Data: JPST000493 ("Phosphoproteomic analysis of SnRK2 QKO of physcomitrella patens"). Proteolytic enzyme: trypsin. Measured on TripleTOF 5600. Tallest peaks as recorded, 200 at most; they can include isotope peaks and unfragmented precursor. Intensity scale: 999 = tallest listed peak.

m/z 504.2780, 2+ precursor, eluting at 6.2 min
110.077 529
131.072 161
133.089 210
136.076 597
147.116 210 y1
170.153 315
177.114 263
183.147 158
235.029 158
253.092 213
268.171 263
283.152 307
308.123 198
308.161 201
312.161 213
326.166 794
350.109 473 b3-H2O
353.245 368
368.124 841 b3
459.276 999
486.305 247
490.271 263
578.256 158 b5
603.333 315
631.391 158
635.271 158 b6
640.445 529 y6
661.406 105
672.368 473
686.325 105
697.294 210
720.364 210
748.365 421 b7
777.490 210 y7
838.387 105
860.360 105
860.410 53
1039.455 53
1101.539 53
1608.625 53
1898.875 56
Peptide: DDHPLGILK
Assignment confidence: high
Monoisotopic mass: 1006.5447 Da | Precursor error: -3.3 ppm | Bonds covered: 6 of 8 | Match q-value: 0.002 | Observed mass: 1006.541 Da | Order not shown by the fragments: P4-L5